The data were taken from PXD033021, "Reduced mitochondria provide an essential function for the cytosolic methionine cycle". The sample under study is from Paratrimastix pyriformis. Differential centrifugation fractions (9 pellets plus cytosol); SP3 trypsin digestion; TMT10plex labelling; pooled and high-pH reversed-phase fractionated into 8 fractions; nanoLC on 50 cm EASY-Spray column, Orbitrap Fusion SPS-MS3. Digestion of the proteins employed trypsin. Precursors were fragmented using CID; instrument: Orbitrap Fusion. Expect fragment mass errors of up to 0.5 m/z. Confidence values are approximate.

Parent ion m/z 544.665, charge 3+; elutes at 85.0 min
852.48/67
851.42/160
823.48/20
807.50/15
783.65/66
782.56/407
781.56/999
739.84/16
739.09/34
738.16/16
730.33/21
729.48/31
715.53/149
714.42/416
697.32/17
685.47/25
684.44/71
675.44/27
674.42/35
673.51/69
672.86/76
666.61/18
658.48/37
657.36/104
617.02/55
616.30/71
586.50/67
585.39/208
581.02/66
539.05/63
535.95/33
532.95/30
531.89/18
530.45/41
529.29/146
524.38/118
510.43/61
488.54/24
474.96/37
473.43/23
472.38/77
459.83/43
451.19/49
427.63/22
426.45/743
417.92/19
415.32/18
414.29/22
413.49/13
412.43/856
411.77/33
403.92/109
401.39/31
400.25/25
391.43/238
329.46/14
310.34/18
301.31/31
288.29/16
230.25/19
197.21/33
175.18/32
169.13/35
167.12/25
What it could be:
1) (tmt)-AVEQGHPVLALIR (prob. 99%)
Molecular formula: C71[13C]4H127N20[15N]O19
Intensity explained: 69%
Taxon: Paratrimastix pyriformis
Measured neutral mass: 1630.973 Da
Residues whose order the peaks leave open: A1-V2
Assigned peaks: y1 +R (175.18), y3 +LI (401.39), y4 +A (472.38), y5 +L (585.39), y6 +V (684.44), y7 +P (781.56), y7++ (391.43), y8++ +H (459.83), b2 +(tmt)-AV (400.25), b3 +E (529.29), b4 +Q (657.36), b5 +G (714.42), b6 +H (851.42), b6++ (426.45), b8++ +PV (524.38), b9++ +L (581.02), b10++ +A (616.30), b11++ +L (672.86), b12++ +I (729.48), y4 13C (473.43), b3 13C (530.45), y5 13C (586.50), b4 13C (658.48), y6 13C (685.47), b5 13C (715.53), y7 13C (782.56), b6 13C (852.48)